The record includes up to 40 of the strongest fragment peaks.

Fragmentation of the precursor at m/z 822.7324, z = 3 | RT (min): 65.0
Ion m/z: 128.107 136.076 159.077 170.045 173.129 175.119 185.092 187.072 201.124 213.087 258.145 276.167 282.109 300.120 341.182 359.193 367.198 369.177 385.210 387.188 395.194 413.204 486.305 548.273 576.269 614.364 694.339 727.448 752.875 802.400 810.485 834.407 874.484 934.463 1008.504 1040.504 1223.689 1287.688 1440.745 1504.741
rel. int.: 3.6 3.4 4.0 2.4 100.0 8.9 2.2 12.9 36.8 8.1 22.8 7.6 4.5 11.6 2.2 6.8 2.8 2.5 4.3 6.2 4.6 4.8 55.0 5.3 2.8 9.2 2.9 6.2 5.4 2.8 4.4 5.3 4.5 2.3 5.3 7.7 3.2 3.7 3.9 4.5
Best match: SIGEPDSLYGC(+57.02)GGGK(+114.04)M(+15.99)LQPITR
Conf.: 0.99
Calculated mass: 2465.1679 Da | Explained intensity: 92% | Bonds covered: 13 of 21 | Source protein: Serine-protein kinase ATM (ATM, Q13315) | Protein positions: 2011-2032 | Species: Homo sapiens | Stretches of unproven order: S1-I2, P5-D6, S7-L8, G10-C11, G12-K15, P19-I20
Explained peaks:
m/z 136.076: imm Y
m/z 159.077: internal GE-CO
m/z 173.129: a2
m/z 175.119: y1
m/z 185.092: internal PD-CO
m/z 187.072: internal GE
m/z 201.124: b2
m/z 213.087: internal PD
m/z 258.145: b3
m/z 276.167: y2
m/z 282.109: internal PDS-H2O
m/z 300.120: internal PDS
m/z 359.193: a4
m/z 369.177: b4-H2O
m/z 387.188: b4
m/z 413.204: internal PDSL
m/z 486.305: y4
m/z 576.269: internal PDSLY
m/z 614.364: y5
m/z 727.448: y6
m/z 752.875: y13 2+
m/z 810.485: y7-CH4SO
m/z 834.407: y14 2+
m/z 874.484: y7
m/z 934.463: y16 2+
m/z 1008.504: y18-CH4SO 2+
m/z 1040.504: y18 2+
m/z 1223.689: y11-CH4SO
m/z 1287.688: y11
m/z 1440.745: y13-CH4SO
m/z 1504.741: y13

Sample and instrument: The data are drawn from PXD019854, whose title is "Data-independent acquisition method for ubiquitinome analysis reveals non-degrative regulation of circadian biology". In terms of species, the sample is from Homo sapiens. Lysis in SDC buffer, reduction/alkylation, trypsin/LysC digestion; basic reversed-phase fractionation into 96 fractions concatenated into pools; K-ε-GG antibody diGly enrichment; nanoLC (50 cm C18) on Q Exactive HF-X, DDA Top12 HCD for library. Cleaved with trypsin. Fragmentation technique: HCD.